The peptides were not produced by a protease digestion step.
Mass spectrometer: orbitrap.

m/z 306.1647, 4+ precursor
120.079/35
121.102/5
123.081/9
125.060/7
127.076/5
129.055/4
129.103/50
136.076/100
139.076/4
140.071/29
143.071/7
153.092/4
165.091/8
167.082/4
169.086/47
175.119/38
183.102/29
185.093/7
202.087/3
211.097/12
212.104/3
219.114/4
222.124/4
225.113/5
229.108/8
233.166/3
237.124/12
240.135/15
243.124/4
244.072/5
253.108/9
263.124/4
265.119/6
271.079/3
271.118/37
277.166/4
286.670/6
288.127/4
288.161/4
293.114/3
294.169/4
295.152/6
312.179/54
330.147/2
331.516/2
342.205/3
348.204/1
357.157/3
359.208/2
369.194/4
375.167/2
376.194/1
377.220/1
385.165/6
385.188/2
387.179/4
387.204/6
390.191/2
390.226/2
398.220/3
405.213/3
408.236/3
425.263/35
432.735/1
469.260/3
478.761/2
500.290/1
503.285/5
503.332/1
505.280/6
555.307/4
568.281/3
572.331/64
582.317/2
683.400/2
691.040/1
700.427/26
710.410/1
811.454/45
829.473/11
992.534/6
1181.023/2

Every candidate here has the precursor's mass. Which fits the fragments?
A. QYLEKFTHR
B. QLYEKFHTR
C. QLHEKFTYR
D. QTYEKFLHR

D

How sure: 99%
Peak assignments:
  120.079 F immonium
  136.076 Y immonium
  175.119 y1+
  212.104 b2-H2O+
  237.124 int TY-CO
  265.119 int TY
  286.670 y4++
  293.114 int YE
  294.169 y2-H2O+
  295.152 y2-NH3+
  312.179 y2+
  331.516 y7+++
  342.205 y5-NH3++
  375.167 b3-H2O+
  387.204 int EKF-H2O
  390.191 b6-H2O++
  398.220 int FLH
  405.213 int EKF
  408.236 y3-NH3+
  425.263 y3+
  555.307 y4-NH3+
  568.281 int YEKF
  572.331 y4+
  683.400 y5-NH3+
  700.427 y5+
  811.454 y6-H2O+
  829.473 y6+
  992.534 y7+